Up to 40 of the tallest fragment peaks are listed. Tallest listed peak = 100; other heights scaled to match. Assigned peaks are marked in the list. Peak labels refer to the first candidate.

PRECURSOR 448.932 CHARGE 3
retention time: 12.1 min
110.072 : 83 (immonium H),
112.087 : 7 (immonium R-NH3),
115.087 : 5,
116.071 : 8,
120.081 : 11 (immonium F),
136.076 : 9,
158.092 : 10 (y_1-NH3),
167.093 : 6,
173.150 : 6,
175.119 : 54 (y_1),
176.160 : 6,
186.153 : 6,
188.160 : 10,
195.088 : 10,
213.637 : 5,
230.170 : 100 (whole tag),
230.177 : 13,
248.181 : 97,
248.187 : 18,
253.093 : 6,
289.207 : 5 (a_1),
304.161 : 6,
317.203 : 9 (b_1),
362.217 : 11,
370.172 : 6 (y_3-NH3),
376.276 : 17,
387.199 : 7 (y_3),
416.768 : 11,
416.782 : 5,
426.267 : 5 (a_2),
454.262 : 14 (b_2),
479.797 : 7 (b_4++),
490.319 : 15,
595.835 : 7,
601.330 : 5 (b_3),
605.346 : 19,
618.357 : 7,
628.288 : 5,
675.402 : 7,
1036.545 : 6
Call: (tmt)-SHFK(tmt)PDR
Certainty: 95%
Modified residues: a TMT 6/10/11-plex tag on the N-terminus and a TMT 6/10/11-plex tag on K4; Theoretical neutral mass: 1343.7716 Da; Cleavages seen: 5 of 6; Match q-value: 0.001; Species: Homo sapiens

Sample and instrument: The sample was prepared from Homo sapiens. Conditions of this sample: run type: fraction series; material: cells; fraction: 6. The proteins had been digested by trypsin. Fragmentation was carried out by HCD, with Q Exactive HF as the instrument.